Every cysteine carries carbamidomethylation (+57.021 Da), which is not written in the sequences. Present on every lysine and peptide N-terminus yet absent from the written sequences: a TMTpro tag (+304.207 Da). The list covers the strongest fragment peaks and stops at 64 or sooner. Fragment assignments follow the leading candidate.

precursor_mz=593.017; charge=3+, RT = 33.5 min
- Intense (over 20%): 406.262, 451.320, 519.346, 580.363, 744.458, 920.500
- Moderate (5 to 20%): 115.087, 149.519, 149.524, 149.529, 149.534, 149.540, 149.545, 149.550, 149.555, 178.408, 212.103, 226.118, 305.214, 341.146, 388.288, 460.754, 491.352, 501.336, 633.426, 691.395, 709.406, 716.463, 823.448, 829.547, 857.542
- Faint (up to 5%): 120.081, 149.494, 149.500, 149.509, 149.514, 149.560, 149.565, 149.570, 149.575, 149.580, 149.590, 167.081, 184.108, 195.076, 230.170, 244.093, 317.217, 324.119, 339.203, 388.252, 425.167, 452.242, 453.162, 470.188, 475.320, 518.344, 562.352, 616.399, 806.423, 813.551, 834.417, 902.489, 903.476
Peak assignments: 451.320 -> y1; 580.363 -> y2; 709.406 -> y3; 823.448 -> y4; 920.500 -> y5; 460.754 -> y5++; 406.262 -> b1; 519.346 -> b2; 616.399 -> b3; 744.458 -> b4; 857.542 -> b5; 562.352 -> y2-H2O; 691.395 -> y3-H2O; 806.423 -> y4-NH3; 902.489 -> y5-H2O; 903.476 -> y5-NH3; 452.242 -> y5-NH3++; 501.336 -> b2-H2O; 491.352 -> a2; 716.463 -> a4; 829.547 -> a5; 184.108 -> PN-CO internal; 212.103 -> PN internal; 226.118 -> PQ internal; 244.093 -> NE internal; 339.203 -> LPQ internal; 341.146 -> PNE internal; 470.188 -> PNEE internal; 305.214 -> whole tag
Top candidate: TLPQLPNEEK
Assignment confidence: almost certain, 99%
Elemental formula: C67[13C]14H135N15[15N]4O24 | Matched intensity: 74% | Backbone bonds with an ion: 9 of 9 | Taxon: Homo sapiens | Neutral mass: 1776.029 Da

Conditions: Source species: Homo sapiens. Proteolytic enzyme: trypsin. Acquisition details: instrument Orbitrap Fusion Lumos, fragmentation HCD.